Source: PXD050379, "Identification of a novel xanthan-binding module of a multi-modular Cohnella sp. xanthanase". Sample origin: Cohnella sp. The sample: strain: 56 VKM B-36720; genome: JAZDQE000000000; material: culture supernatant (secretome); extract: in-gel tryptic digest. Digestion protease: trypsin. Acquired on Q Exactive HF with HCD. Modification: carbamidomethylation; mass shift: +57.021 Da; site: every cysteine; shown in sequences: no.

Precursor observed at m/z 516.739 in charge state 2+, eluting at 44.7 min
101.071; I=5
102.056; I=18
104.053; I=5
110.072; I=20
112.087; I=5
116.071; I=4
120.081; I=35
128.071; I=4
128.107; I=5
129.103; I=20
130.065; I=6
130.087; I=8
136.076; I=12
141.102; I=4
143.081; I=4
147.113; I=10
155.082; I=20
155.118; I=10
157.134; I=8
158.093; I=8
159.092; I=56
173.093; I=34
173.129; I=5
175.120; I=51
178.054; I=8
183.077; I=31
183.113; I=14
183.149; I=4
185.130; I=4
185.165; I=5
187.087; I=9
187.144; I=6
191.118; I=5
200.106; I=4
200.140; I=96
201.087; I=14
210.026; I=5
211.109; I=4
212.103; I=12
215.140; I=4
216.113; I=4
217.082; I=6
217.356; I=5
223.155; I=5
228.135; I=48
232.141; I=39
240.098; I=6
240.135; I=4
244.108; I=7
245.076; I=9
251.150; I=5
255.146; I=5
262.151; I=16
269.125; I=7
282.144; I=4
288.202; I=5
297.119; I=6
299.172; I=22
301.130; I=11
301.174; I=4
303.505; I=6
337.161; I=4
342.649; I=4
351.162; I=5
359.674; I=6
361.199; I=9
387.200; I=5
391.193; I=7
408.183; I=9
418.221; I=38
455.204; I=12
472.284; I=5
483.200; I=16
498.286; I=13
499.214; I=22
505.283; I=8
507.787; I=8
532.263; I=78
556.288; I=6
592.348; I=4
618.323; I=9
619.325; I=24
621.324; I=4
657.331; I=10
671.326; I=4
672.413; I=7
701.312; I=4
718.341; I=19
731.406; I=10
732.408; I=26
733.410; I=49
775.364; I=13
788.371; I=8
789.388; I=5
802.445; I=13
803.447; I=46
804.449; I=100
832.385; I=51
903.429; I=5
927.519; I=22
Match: EAGGWNWGR [very strong]
Modified residues: none
Chemical formula: C46H61N15O13
Monoisotopic mass: 1031.4573 Da
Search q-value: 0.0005
From protein: Extracellular solute-binding protein (KB449_26640, A0ABT6TP79)
Location: 391-399
Precursor neutral mass: 1031.463 Da
Annotated peaks: 175.120 (y1), 232.141 (y2), 418.221 (y3), 532.263 (y4), 718.341 (y5), 359.674 (y5++), 775.364 (y6), 832.385 (y7), 903.429 (y8), 201.087 (b2), 158.093 (y1-NH3), 701.312 (y5-NH3), 351.162 (y5-NH3++), 408.183 (y7-NH3++), 183.077 (b2-H2O), 240.098 (b3-H2O), 297.119 (b4-H2O), 483.200 (b5-H2O), 102.056 (a1), 173.093 (a2), 301.130 (internal-GGW), 112.087 (immonium R-NH3), 159.092 (immonium W)